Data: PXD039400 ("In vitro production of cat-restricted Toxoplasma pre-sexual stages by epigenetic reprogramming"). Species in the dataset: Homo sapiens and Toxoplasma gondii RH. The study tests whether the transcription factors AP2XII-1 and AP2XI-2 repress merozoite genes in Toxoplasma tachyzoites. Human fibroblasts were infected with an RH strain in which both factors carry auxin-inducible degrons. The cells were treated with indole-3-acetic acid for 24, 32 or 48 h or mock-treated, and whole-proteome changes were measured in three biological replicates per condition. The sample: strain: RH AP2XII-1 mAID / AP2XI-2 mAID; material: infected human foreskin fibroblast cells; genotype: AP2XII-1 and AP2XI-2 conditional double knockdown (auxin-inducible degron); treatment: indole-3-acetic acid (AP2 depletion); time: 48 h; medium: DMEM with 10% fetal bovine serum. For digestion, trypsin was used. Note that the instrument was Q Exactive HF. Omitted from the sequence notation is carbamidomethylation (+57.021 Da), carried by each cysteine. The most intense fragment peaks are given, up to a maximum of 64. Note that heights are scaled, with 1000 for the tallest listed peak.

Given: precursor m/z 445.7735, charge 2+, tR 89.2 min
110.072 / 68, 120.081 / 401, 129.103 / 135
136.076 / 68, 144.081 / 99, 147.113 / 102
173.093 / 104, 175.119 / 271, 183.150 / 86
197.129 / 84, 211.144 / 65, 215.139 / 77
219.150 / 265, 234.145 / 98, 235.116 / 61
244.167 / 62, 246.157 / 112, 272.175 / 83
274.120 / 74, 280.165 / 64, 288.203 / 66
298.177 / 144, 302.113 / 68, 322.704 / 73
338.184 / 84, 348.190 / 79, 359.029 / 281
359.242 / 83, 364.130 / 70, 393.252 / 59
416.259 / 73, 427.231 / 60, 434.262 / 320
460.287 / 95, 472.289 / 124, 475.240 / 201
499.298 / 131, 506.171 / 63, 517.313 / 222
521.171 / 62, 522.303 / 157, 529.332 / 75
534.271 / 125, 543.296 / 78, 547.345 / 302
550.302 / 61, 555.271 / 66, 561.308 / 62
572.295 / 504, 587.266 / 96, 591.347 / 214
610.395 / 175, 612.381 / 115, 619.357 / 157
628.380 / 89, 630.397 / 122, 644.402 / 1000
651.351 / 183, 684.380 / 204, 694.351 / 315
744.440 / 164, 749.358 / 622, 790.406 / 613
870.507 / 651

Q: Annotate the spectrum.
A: 147.113 -> y1 | 234.145 -> y2 | 434.262 -> y4 | 547.345 -> y5 | 644.402 -> y6 | 322.704 -> y6++ | 744.440 -> b7 | 129.103 -> y1-H2O | 529.332 -> y5-H2O | 219.150 -> a2 | 280.165 -> int(PLS-H2O) | 298.177 -> int(PLS) | 120.081 -> immonium F

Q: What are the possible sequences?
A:
1. FVPLSLSK, probability 98%

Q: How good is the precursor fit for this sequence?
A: The calculated value is m/z 445.7709, and the resulting error is +5.8 ppm.

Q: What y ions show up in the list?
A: y1, y2, y4, y5 and y6.